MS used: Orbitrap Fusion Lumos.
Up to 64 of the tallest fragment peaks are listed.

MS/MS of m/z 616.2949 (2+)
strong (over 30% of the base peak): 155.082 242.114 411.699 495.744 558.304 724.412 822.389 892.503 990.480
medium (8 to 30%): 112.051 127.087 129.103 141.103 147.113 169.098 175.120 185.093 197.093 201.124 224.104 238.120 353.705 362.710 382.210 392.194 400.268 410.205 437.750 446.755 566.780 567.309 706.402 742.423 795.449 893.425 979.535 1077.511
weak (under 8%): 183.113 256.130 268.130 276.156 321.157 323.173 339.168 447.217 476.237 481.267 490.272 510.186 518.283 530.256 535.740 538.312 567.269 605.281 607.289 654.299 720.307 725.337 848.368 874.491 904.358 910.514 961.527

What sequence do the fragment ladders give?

Converting the precursor at m/z 616.2949 (2+) to neutral mass gives 1230.575 Da.

y ions, from the C-terminus, starting at water plus a proton (19.018):
y1 175.120: +156.102 = R
y3 400.268: +225.148 = possibly K + P
y4 567.269: +167.001 = S(+79.97)
y5 654.299: +87.030 = S
y6 725.337: +71.038 = A
y7 822.389: +97.052 = P
y8 893.425: +71.036 = A
y9 990.480: +97.055 = P
y10 1077.511: +87.031 = S
Between the last y ion and the whole peptide (MH+): 154.07 = possibly G + P

The b ions, taken from the N-terminus, build up from a proton (1.007):
b2 155.082: +154.075 = possibly G + P
b3 242.114: +87.032 = S
b4 339.168: +97.054 = P
b5 410.205: +71.037 = A

From these steps alone: [gap 154.075]SPAPASS(ph)[gap 225.148]R.

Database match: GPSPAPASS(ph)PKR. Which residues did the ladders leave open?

154.075 Da is GP, whose residues add up to 154.074.
225.148 Da is PK, whose residues add up to 225.148.
Total: 1230.576 Da calculated, 1230.575 Da from the precursor.

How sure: high
Marked peaks: 822.389 -> y7, 411.699 -> y7++, 724.412 -> y7-H3PO4, 495.744 -> y9++, 990.480 -> y9, 155.082 -> b2, 892.503 -> y9-H3PO4, 242.114 -> b3, 127.087 -> a2, 400.268 -> y3, 446.755 -> y9-H3PO4++, 362.710 -> y7-H3PO4++, 410.205 -> b5, 567.309 -> prec-H3PO4++, 1077.511 -> y10, 169.098 -> internal PA, 979.535 -> y10-H3PO4, 238.120 -> internal SPA-H2O, 893.425 -> y8, 175.120 -> y1, 141.103 -> internal PA-CO, 224.104 -> b3-H2O, 392.194 -> b5-H2O, 795.449 -> y8-H3PO4, 382.210 -> a5, 185.093 -> internal PS, 447.217 -> y8++, 654.299 -> y5, 567.269 -> y4, 490.272 -> y10-H3PO4++, 256.130 -> internal SPA, 725.337 -> y6, 607.289 -> prec-H2O++, 339.168 -> b4, 321.157 -> b4-H2O, 530.256 -> y10-H2O++